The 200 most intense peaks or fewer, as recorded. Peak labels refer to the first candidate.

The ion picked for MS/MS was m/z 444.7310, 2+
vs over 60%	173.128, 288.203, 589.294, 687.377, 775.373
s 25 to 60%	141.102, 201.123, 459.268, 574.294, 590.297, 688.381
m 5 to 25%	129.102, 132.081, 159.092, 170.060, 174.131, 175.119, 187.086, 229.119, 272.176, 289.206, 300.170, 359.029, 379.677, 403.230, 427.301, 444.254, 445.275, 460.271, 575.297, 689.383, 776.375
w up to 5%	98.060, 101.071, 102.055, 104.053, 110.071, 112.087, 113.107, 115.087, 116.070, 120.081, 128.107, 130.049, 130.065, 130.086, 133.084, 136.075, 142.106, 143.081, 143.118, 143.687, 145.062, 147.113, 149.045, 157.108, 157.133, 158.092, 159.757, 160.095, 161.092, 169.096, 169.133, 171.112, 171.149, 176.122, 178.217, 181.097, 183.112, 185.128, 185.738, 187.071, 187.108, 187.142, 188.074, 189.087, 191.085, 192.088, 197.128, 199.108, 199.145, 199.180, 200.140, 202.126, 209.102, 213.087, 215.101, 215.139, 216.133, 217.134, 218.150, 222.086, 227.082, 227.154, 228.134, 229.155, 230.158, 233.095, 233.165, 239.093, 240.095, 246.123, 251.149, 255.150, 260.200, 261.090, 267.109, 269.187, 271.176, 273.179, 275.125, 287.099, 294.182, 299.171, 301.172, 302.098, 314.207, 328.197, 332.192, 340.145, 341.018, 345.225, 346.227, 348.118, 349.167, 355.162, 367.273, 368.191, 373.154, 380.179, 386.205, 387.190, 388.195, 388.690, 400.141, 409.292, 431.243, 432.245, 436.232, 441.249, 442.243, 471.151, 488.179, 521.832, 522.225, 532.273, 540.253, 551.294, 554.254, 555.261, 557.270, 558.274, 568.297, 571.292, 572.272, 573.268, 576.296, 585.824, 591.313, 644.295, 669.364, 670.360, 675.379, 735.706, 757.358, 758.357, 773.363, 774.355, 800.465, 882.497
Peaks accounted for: y1 (175.12), y2 (288.20), y3 (403.23), y4 (532.27), y5 (589.29), y6 (775.37), b2 (300.17), y1-H2O (157.11), y1-NH3 (158.09), y2-NH3 (271.18), y3-NH3 (386.21), y5-NH3 (572.27), y6-H2O (757.36), y6-NH3^2 (379.68), a2 (272.18), int. GE (187.07), int. DL-CO (201.12), int. DL (229.12), int. GED (302.10), int. WGED (488.18), imm(E) (102.06), imm(R-NH3) (112.09), imm(W) (159.09), imm(W) M+1 (160.10), y1 M+1 (176.12), int. DL-CO M+1 (202.13), a2 M+1 (273.18), y2 M+1 (289.21), b2 M+1 (301.17), y6-NH3^2 M+1 (380.18), y5 M+1 (590.30), y6 M+1 (776.38)
Hits:
1) IWGEDLR, probability 0.99
Mods: none | Chemical formula: C40H61N11O12 | Mass error: -3.0 ppm | Bonds covered: 6 of 6 | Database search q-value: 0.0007 | Protein: Nicotinamide phosphoribosyltransferase (NAMPT, P43490) | Protein positions: 290-296 | Protein's organism: Homo sapiens | Observed mass: 887.447 Da | Order taken from the database: none

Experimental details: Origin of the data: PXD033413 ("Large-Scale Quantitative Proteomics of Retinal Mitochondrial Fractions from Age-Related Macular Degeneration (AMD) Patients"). The sample analysed here came from Homo sapiens. Sample conditions: material: retinal pigment epithelium, organelle-enriched fraction; clinical group: early AMD (Minnesota Grading System stage 2). The proteins had been digested by trypsin. Source instrument: Orbitrap Fusion Lumos.